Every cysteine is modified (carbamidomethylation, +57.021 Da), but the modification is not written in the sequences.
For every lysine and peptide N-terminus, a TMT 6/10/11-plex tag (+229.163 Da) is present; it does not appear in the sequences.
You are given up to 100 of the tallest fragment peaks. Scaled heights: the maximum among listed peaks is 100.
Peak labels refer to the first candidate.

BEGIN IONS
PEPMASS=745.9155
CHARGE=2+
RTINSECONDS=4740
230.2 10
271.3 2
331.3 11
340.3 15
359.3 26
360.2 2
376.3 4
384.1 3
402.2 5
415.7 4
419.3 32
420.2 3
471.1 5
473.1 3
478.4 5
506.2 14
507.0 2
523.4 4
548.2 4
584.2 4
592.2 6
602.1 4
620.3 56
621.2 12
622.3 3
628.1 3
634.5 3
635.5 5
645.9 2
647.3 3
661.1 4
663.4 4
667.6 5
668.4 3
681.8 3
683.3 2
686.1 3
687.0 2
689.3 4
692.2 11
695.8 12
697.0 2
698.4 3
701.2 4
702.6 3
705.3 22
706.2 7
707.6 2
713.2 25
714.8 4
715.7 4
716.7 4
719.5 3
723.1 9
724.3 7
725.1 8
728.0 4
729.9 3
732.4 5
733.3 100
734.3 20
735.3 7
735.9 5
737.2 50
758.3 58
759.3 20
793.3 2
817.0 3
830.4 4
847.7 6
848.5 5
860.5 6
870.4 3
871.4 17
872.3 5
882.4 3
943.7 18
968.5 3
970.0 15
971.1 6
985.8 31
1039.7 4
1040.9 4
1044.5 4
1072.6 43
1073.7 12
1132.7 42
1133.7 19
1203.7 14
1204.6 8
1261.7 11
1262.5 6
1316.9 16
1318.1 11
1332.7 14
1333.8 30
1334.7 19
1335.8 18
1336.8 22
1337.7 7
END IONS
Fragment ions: [(419.3, "y3 +MLR"), (548.2, "y4 +E"), (758.3, "y6 +PL"), (871.4, "y7 +I"), (985.8, "y8 +N"), (1132.7, "y9 +F"), (359.3, "b1 +E"), (506.2, "b2 +F"), (620.3, "b3 +N"), (733.3, "b4 +I"), (830.4, "b5 +P"), (943.7, "b6 +L"), (1072.6, "b7 +E"), (1203.7, "b8 +M"), (1316.9, "b9 +L"), (271.3, "y2-17"), (402.2, "y3-17"), (968.5, "y8-17"), (331.3, "a1"), (478.4, "a2"), (592.2, "a3"), (705.3, "a4"), (737.2, "parent-18^2"), (360.2, "b1 13C"), (420.2, "y3 13C"), (507.0, "b2 13C"), (621.2, "b3 13C"), (734.3, "b4 13C"), (759.3, "y6 13C"), (872.3, "y7 13C"), (1073.7, "b7 13C"), (1133.7, "y9 13C"), (1204.6, "b8 13C")]
Best match: EFNIPLEMLR
Chance of being right: 99%
PTMs: only the fixed ones
Theoretical neutral mass: 1489.8166 Da
Precursor error: -0.1 ppm
Backbone bonds with an ion: 9 of 9
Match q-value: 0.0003
Source protein: Phosphatidylinositol 4-kinase alpha (PI4KA, P42356)
Position in protein: 321-330
Taxon: Homo sapiens
Measured neutral mass: 1489.816 Da
Order not fixed by the main ion series: none

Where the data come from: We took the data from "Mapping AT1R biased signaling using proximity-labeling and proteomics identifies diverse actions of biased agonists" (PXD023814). Source species: Homo sapiens. Experimental condition: material: cells (streptavidin-enriched proximity-labeled proteins); genotype: doxycycline-inducible AT1R-APEX overexpression; extract: biotin-streptavidin enrichment; method: TMT multiplexed labeling, Orbitrap. The proteins had been digested by trypsin. Fragment ions were generated by CID. Fragment masses are of low resolution, good to about 0.5 m/z.